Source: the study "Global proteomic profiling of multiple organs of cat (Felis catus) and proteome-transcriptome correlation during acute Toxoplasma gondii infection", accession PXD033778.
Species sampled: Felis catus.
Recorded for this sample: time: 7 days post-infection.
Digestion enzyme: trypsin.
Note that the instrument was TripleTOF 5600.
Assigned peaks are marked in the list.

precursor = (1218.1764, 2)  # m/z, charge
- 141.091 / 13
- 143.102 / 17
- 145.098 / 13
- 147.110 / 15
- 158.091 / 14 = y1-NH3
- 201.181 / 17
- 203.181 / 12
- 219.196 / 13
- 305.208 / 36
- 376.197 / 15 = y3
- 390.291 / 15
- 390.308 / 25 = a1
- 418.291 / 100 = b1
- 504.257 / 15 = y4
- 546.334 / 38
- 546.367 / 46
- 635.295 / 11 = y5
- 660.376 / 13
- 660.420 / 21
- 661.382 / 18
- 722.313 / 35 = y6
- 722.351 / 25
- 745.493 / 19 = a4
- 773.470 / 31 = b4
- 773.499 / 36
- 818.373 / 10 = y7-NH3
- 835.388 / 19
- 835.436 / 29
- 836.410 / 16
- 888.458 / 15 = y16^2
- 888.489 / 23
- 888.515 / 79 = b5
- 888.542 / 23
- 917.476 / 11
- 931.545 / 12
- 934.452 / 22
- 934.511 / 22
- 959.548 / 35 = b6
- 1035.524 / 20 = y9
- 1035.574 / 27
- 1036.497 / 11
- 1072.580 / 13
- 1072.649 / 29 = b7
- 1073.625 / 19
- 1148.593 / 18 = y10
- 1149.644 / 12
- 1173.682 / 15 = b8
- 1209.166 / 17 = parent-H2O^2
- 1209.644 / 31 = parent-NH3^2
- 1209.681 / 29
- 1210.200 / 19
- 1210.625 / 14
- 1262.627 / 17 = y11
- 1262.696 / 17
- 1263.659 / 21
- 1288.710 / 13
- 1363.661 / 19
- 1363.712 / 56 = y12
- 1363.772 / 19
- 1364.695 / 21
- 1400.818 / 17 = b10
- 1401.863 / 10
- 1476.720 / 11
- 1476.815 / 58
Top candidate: (+304.21)-LQNLDALTNLTVLSMQSNR
P(correct): 99%
Mods: an iTRAQ 8-plex tag on the N-terminus | Chemical formula: C96[13C]7H179N30[15N]O34S | Calculated mass: 2434.3157 Da | Error: +9.3 ppm | Explained intensity: 42% | Residues whose order the peaks leave open: Q2-N3, T11-L13, S17-R19